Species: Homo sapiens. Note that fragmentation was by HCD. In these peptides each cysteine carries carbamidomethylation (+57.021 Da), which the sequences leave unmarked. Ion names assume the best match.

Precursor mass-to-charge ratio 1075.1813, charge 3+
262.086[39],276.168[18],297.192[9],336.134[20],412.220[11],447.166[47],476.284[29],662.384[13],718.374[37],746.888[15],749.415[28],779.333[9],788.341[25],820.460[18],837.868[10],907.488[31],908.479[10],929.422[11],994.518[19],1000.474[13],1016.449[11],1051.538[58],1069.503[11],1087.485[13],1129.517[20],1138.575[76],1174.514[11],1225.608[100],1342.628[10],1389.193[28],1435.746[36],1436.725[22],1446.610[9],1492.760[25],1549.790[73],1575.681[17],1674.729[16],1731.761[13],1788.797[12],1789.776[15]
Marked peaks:
276.168  y2 +TR
476.284  y4 +TV
662.384  y6 +SV
749.415  y7 +S
820.460  y8 +A
907.488  y9 +S
994.518  y10 +S
1051.538  y11 +G
1138.575  y12 +S
1225.608  y13 +S
1435.746  y15 +PI
718.374  y15 2+
1492.760  y16 +G
746.888  y16 2+
1549.790  y17 +G
1389.193  y31 2+
262.086  b2 +TC
447.166  b4 +GQ
929.422  b9
1016.449  b10 +S
1087.485  b11 +A
1174.514  b12 +S
1575.681  b17
788.341  b17 2+
1674.729  b18 +V
837.868  b18 2+
1731.761  b19 +G
1788.797  b20 +G
779.333  b17-H2O 2+
1069.503  parent-NH3 3+
412.220  internal-PADK
First choice: TCGQPADKASASGSGAQ[Deamidated]VGGPISSGSSASSVTVTR
Certainty: 0.99
Modifications: deamidation on Q17 | Calculated mass: 3222.5059 Da | Mass error: +5.0 ppm | Share of listed intensity explained: 87% | Bond coverage: 20 of 34 | From protein: Prelamin-A/C (LMNA, P02545) | Protein positions: 590-624 | Protein's organism: Homo sapiens | Observed mass: 3222.522 Da | Residues whose order the peaks leave open: T1-C2, G3-Q4, P5-A9, G13-Q17, P21-I22, S30-V31, T32-V33, T34-R35